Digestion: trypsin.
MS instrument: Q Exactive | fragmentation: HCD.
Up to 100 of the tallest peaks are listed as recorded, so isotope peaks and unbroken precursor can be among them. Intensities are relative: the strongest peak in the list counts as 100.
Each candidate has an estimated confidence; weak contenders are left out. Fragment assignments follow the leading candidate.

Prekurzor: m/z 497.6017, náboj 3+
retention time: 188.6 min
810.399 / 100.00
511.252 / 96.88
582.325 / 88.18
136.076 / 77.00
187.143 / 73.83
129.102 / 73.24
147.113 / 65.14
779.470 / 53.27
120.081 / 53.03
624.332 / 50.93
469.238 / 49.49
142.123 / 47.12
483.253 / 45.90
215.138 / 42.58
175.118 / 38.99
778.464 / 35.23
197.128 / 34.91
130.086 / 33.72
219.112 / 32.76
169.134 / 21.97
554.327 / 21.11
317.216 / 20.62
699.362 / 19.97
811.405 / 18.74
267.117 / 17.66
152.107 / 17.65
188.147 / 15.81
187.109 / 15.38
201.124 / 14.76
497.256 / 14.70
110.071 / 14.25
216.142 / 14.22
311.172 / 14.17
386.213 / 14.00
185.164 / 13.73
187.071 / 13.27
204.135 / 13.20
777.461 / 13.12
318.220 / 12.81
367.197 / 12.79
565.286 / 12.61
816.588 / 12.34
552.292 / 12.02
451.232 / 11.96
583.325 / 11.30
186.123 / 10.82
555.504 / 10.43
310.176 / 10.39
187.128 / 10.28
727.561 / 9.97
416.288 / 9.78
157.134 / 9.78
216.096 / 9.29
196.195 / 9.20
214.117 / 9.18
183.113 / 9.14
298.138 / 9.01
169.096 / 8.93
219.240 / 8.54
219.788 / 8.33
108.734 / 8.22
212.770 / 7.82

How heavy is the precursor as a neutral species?
Using (m/z − 1.00728) × 3, the mass is 1489.783 Da.

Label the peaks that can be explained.
147.113 -> y1, 310.176 -> y2, 367.197 -> y3, 511.252 -> y5, 624.332 -> y6, 810.399 -> y8, 197.128 -> b2, 469.238 -> b5, 582.325 -> b6, 129.102 -> y1-H2O, 130.086 -> y1-NH3, 451.232 -> b5-H2O, 169.134 -> a2, 554.327 -> a6, 169.096 -> internal-PA, 187.071 -> internal-GE, 483.253 -> internal-PASNI, 136.076 -> Imm-Y, 583.325 -> b6 iso1, 811.405 -> y8 iso1

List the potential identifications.
VPASNIVGEIGSGYK 0.99

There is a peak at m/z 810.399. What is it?
m/z 810.399: y8, the last 8 residues (GEIGSGYK), charge 1+.